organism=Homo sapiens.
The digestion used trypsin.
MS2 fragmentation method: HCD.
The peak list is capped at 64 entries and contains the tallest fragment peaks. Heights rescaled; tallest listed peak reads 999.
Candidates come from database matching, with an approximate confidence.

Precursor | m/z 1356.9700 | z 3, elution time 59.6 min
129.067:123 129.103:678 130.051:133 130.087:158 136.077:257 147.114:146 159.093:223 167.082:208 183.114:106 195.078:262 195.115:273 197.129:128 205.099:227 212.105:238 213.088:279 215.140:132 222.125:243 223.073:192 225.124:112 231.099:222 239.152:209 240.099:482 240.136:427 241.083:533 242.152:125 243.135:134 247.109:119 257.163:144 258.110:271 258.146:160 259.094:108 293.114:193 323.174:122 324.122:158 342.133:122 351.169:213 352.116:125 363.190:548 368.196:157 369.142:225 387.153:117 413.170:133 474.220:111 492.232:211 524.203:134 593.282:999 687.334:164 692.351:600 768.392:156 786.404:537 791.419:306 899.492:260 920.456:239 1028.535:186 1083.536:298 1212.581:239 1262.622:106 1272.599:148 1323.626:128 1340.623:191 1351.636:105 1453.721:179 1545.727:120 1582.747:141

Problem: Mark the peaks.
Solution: y5 593.282 | y1-H2O 129.103 | y6 692.351 | y3 363.190 | b7 786.404 | int EE-H2O 241.083 | int QE-H2O 240.099 | b2-NH3 240.136 | y7 791.419 | y9 1083.536 | int ET-H2O 213.088 | int QE 258.110 | b8 899.492 | immonium Y 136.077 | y8 920.456 | y10 1212.581 | int QEE-H2O 369.142 | immonium W 159.093 | int ET 231.099 | y4 492.232 | b2-H2O 239.152 | int EY 293.114 | y11 1340.623 | b9 1028.535 | y12 1453.721 | b6 687.334 | y2-H2O 258.146 | y1-NH3 130.087 | b3-H2O 368.196 | b7-H2O 768.392 | b11 1272.599 | y1 147.114 | b2 257.163 | y13 1582.747 | int LE 243.135 | int LE-CO 215.140 | int LQ 242.152 | int QEE 387.153 | int LE-H2O 225.124 | y4-H2O 474.220 | int EE 259.094 | y20 2+ 1262.622

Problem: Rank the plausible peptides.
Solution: KQEETAVLEEDSADWEKELQQELQEYEVVTESEK
Match confidence: high

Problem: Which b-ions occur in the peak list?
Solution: b2, b6, b7, b8, b9 and b11.

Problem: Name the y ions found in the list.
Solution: y1, y3, y4, y5, y6, y7, y8, y9, y10, y11, y12, y13 and y20.